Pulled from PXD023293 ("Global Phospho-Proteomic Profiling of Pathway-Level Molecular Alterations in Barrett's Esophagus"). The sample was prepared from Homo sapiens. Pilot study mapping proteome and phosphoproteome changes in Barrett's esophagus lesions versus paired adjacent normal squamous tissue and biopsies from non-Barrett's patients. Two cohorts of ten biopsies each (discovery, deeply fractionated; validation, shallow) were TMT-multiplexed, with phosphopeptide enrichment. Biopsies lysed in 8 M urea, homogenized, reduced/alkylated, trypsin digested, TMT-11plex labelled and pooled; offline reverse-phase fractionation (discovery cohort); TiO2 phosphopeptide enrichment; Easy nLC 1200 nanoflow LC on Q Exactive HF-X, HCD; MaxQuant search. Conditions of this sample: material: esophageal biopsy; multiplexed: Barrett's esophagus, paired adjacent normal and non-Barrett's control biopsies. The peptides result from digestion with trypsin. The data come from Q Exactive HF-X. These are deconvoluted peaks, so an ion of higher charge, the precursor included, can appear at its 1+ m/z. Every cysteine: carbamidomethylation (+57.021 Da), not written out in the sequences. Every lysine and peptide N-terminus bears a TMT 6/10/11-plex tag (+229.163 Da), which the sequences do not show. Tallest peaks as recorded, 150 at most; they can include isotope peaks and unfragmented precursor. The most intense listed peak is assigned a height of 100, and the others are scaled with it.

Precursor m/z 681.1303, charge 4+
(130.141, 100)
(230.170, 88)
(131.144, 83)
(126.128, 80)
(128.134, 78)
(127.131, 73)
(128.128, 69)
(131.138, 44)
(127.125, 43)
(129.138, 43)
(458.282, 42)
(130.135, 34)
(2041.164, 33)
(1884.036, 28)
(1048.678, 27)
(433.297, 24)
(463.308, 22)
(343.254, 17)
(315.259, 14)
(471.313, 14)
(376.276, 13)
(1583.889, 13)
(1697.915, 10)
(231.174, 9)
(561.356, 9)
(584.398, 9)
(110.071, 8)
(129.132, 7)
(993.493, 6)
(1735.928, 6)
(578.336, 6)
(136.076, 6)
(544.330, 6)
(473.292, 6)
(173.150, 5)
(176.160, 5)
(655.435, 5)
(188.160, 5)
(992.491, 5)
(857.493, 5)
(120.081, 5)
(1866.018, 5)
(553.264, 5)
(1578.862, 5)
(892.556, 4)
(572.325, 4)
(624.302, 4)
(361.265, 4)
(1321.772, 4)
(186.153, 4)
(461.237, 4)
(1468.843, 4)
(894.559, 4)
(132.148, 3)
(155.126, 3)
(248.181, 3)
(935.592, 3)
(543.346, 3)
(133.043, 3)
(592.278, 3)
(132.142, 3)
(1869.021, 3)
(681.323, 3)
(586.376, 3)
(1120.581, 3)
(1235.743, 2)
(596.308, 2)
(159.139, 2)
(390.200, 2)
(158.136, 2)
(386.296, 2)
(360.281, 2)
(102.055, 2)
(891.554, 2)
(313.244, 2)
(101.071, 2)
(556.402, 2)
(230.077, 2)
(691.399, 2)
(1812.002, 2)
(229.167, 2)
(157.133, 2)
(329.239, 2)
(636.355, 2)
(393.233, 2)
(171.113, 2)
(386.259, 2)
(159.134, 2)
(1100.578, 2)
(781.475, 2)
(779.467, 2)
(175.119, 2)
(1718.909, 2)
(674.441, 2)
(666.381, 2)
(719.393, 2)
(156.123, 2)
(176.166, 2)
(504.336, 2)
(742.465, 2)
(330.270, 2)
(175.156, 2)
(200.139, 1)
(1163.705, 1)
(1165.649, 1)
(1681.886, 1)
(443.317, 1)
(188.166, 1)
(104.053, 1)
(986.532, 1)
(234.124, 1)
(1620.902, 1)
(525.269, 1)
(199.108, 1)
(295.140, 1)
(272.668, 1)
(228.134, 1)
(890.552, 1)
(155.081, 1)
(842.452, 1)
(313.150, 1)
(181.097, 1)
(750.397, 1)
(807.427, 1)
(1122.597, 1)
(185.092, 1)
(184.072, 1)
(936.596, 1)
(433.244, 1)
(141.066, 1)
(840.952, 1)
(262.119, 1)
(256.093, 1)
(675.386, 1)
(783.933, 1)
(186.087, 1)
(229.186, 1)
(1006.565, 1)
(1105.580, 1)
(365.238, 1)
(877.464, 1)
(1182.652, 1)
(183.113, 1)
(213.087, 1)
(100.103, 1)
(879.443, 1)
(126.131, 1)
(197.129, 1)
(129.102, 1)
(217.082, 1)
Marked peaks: 376.276 = y1 +K; 433.297 = y2 +G; 561.356 = y3 +Q; 674.441 = y4 +L; 343.254 = b1 +L; 471.313 = b2 +Q; 584.398 = b3 +I; 655.435 = b4 +A; 742.465 = b5 +S; 857.493 = b6 +D; 986.532 = b7 +E; 1100.578 = b8 +N; 1620.902 = b10 +YK; 1735.928 = b11 +D; 543.346 = y3-H2O; 544.330 = y3-NH3; 272.668 = y3-NH3++; 1718.909 = b11-NH3; 315.259 = a1; 443.317 = a2; 556.402 = a3; 295.140 = internal-PTN-H2O; 313.150 = internal-PTN; 636.355 = internal-YKD; 750.397 = internal-NYKD; 101.071 = Q immonium; 102.055 = E immonium; 136.076 = Y immonium; 230.170 = tag ion; 126.128 = reporter; 126.131 = reporter; 127.125 = reporter; 127.131 = reporter; 128.128 = reporter; 128.134 = reporter; 129.132 = reporter; 129.138 = reporter; 130.135 = reporter; 130.141 = reporter; 131.138 = reporter; 131.144 = reporter; 132.142 = reporter M+1; 132.148 = reporter M+1; 231.174 = tag ion M+1
Top hit: LQIASDENYKDPTNLQGK
Reliability: very strong
PTMs: only the fixed ones | Formula: C111[13C]12H200N27[15N]3O38 | Error: -1.2 ppm | Matched intensity: 70% | Bond coverage: 14 of 17 | Protein: Spectrin alpha chain, non-erythrocytic 1 (SPTAN1, Q13813) | Protein positions: 64-81 | Species: Homo sapiens | Measured neutral mass: 2720.492 Da